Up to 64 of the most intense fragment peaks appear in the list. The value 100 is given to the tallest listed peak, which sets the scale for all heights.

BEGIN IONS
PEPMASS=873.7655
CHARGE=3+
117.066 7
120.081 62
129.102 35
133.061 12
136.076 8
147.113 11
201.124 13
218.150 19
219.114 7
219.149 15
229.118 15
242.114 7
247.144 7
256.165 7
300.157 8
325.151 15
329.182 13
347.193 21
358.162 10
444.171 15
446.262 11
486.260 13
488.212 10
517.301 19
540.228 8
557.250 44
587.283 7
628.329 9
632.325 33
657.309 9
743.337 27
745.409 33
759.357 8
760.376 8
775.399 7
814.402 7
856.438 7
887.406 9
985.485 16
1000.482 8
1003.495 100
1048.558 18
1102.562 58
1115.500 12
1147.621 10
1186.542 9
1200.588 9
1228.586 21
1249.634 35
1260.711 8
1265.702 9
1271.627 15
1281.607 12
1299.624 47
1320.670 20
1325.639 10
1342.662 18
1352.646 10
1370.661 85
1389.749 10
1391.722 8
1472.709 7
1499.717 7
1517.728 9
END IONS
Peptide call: (+57.02)-SPSDLWKEDLAAFVEELDAVEAK
Conf.: 0.70
Precursor neutral mass: 2618.275 Da
Peaks accounted for:
147.11	y1
218.15	y2
347.19	y3
446.26	y4
517.30	y5
632.33	y6
745.41	y7
1003.50	y9
1102.56	y10
1249.63	y11
1320.67	y12
242.11	b2
444.17	b4
743.34	b6
1000.48	b8
1115.50	b9
1228.59	b10
1299.62	b11
1370.66	b12
1517.73	b13
129.10	y1-18
201.12	y2-17
329.18	y3-18
856.44	y8-18
985.49	y9-18
1281.61	b11-18
1352.65	b12-18
1499.72	b13-18
117.07	a1
1200.59	a10
1271.63	a11
1342.66	a12
219.11	int. AF
219.15	int. FV-28
229.12	int. DL
247.14	int. FV
256.17	int. LAA
300.16	int. DLA
358.16	int. EDL
120.08	Imm-F

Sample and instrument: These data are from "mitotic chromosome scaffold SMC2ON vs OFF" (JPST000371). The sample material stems from Gallus gallus. Experimental condition: material: mitotic chromosome scaffold; silac mix: SMC2 on versus SMC2 off. Protein digestion was performed with trypsin. Instrument used: LTQ Orbitrap Velos.